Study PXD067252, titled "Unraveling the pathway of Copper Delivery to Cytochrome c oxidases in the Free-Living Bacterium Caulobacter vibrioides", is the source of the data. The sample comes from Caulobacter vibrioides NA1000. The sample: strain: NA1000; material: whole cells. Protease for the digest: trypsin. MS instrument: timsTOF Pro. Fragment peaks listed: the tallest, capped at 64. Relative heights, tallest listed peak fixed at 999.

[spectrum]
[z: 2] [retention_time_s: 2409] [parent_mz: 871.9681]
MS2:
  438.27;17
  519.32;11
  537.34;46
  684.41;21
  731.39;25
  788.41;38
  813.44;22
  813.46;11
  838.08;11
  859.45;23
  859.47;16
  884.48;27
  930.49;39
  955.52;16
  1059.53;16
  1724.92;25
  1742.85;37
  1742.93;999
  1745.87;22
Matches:
1. QLLT(-h2o)VFEAAGPTSEVAK (long shot, 35%)
Neutral mass: 1741.922 Da
Ion assignments:
- 1742.93: p
- 537.34: b5
- 930.49: y10
- 788.41: y8
- 884.48: b8
- 731.39: y7
- 859.45: y9
- 684.41: b6
- 438.27: b4
- 955.52: b9
- 1059.53: y11
- 813.46: b7
- 519.32: b5-H2O